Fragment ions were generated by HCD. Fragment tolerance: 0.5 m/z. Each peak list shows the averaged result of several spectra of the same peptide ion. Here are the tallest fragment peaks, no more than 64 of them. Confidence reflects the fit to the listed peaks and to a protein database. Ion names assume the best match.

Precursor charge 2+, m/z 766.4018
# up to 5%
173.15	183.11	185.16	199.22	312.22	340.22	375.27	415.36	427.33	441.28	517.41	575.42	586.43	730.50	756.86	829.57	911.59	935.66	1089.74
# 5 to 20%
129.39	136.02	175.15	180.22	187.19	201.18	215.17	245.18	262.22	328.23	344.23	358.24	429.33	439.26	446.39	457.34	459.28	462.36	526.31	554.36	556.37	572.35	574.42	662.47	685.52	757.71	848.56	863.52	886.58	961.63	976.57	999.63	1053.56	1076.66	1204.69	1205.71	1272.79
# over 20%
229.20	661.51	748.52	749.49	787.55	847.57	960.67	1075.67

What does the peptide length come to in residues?
Its length is 15 residues.

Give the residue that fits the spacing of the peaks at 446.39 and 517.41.
For a gap of 71.02, the match is alanine (A), with residue mass 71.04.

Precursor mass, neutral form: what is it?
The value is 1530.789 Da, the product of (m/z − 1.00728) and 2.

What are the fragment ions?
175.15 is y1 +R, 262.22 is y2 +S, 375.27 is y3 +L, 446.39 is y4 +A, 517.41 is y5 +A, 574.42 is y6 +G, 661.51 is y7 +S, 748.52 is y8 +S, 847.57 is y9 +V, 960.67 is y10 +L, 1075.67 is y11 +D, 1204.69 is y12 +E, 229.20 is b2 +LD, 328.23 is b3 +V, 457.34 is b4 +E, 572.35 is b5 +D, 685.52 is b6 +L, 245.18 is y2-NH3, 358.24 is y3-NH3, 556.37 is y6-H2O, 730.50 is y8-H2O, 829.57 is y9-H2O, 439.26 is b4-H2O, 554.36 is b5-H2O, 201.18 is a2, 575.42 is y6 13C, 662.47 is y7 13C, 749.49 is y8 13C, 848.56 is y9 13C, 961.63 is y10 13C, 1076.66 is y11 13C, 1205.71 is y12 13C

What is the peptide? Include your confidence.
LDVEDLVSSGAALSR
How sure: 99%

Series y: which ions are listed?
y1, y2, y3, y4, y5, y6, y7, y8, y9, y10, y11 and y12.

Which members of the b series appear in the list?
b2, b3, b4, b5 and b6.

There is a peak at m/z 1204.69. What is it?
At m/z 1204.69 the ion is y12, which denotes the last 12 residues (EDLVSSGAALSR), charge 1+.